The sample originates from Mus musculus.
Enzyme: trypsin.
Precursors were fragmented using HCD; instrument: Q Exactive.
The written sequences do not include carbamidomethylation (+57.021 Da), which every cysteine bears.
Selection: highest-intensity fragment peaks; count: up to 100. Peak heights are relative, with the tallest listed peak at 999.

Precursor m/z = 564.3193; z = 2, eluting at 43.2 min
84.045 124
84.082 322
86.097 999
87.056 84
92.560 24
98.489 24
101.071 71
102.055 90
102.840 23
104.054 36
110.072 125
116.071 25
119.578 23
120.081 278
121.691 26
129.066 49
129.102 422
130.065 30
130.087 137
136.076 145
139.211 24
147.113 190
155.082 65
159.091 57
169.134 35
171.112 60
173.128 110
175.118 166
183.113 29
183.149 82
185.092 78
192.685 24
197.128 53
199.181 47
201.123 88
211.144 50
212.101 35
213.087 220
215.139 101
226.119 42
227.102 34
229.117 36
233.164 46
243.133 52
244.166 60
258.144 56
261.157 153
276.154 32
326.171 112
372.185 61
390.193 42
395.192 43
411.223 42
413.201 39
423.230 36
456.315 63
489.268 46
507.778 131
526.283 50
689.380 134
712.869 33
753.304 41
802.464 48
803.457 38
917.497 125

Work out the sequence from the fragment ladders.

The 2+ precursor at m/z 564.3193 corresponds to a neutral mass of 1126.624 Da.

y series from the C-terminal end, starting value H2O + H+ (19.018):
y1 147.113: +128.095 = K
y2 261.157: +114.044 = N
y3 390.193: +129.036 = E
y4 489.268: +99.075 = V
y6 689.380: +200.112 = tentatively L/I + S, or T + V, order unknown
y7 802.464: +113.084 = L/I
y8 917.497: +115.033 = D
How far from the last y ion to MH+? 210.13 = tentatively L/I + P, order unknown

Take a proton (1.007) as the start and read the b series from the N-terminus:
b2 211.144: +210.137 = tentatively L/I + P, order unknown
b3 326.171: +115.027 = D
b5 526.283: +200.112 = tentatively L/I + S, or T + V, order unknown

Between the cleavages of b 526.283 and y 689.380, by the precursor mass: 87.02 = S
Between the cleavages of b 526.283 and y 489.268, by the precursor mass: 113.09 = L/I

From these steps alone: {210.137}DLSLVENK. Read L as L or I.

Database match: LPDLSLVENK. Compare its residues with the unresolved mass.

210.137 Da is LP, whose residues add up to 210.137.
The peptide's calculated mass is 1126.623 Da.

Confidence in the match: firm, 99%
Labelled peaks: [(84.05, "Imm-E-H2O"), (84.08, "Imm-K-NH3"), (86.10, "Imm-L/I"), (87.06, "Imm-N"), (102.06, "Imm-E"), (129.10, "y1-H2O"), (130.09, "y1-NH3"), (147.11, "y1"), (183.15, "a2"), (211.14, "b2"), (261.16, "y2"), (326.17, "b3"), (372.19, "y3-H2O"), (390.19, "y3"), (413.20, "int PDLS"), (489.27, "y4"), (507.78, "y9(2+)"), (526.28, "b5"), (689.38, "y6"), (802.46, "y7"), (917.50, "y8")]